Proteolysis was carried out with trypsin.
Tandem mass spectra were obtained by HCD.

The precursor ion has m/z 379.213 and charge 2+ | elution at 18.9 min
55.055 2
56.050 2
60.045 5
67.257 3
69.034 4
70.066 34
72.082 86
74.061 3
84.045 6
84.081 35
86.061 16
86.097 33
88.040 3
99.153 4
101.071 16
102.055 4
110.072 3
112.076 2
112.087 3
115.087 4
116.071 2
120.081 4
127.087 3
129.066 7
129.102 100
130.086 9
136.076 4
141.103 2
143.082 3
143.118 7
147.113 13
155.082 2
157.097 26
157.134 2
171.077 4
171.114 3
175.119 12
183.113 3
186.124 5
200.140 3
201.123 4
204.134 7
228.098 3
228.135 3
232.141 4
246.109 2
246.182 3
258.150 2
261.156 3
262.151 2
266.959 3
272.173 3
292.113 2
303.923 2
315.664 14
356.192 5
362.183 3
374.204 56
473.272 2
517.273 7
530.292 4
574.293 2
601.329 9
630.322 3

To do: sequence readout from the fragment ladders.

The uncharged mass of the precursor at m/z 379.213 (2+) is 756.411 Da.

The y-ion series, read from the C-terminus, with a start of 19.018 (water plus a proton):
y1 147.113: +128.095 = K
y2 204.134: +57.021 = G
y3 261.156: +57.022 = G
y4 374.204: +113.048 = P(+15.99)
y5 473.272: +99.068 = V
y6 530.292: +57.020 = G
y7 601.329: +71.037 = A
Step from the final y ion to the whole peptide (MH+): 156.09 = perhaps R, or G + V (order unknown)

b series, read from the N-terminus, beginning at a proton (1.007):
b? 157.097: +156.090 = perhaps R, or G + V (order unknown)
b? 228.135: +71.038 = A

Reading, N- to C-terminus: <gap 156.090>AGVP(+15.99)GGK (unresolved stretches are given as masses).

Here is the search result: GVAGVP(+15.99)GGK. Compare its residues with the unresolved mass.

GV accounts for the 156.090 gap (calc. 156.090).
Whole peptide: calculated 756.413 Da, measured 756.411.

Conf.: 0.90
Matched peaks:
m/z 70.07: imm. P
m/z 72.08: imm. V
m/z 84.08: imm. K-NH3
m/z 101.07: int AG-CO
m/z 129.07: int AG
m/z 129.10: a2
m/z 130.09: y1-NH3
m/z 143.08: int P(+15.99)G-CO
m/z 143.12: int VA-CO
m/z 147.11: y1
m/z 157.10: b2
m/z 171.08: int P(+15.99)G
m/z 171.11: int VA
m/z 186.12: y2-H2O
m/z 200.14: a3
m/z 204.13: y2
m/z 228.10: int P(+15.99)GG
m/z 228.14: b3
m/z 261.16: y3
m/z 356.19: y4-H2O
m/z 374.20: y4
m/z 473.27: y5
m/z 530.29: y6
m/z 601.33: y7